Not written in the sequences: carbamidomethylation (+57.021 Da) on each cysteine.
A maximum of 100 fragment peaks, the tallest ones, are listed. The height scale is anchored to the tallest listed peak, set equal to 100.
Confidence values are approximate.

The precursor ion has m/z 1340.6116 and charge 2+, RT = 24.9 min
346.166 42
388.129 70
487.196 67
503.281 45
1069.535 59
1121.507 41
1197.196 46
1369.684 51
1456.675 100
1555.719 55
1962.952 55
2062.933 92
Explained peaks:
m/z 388.129: b(4)-H2O
m/z 487.196: b(5)-H2O
m/z 503.281: y(4)
m/z 1069.535: y(9)
m/z 1456.675: y(13)
m/z 1555.719: y(14)
m/z 2062.933: y(18)
Leading candidate: CGSTVITDQYVSGQDNSEHVVQEK 60%
Neutral mass: 2679.209 Da

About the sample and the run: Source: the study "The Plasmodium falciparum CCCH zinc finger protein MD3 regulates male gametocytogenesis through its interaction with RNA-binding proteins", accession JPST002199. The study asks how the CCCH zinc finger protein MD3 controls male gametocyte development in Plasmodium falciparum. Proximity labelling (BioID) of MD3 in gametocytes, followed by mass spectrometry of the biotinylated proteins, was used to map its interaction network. Recorded for this sample: organism: Plasmodium falciparum. Digestion enzyme: trypsin. Peptide fragmentation: HCD.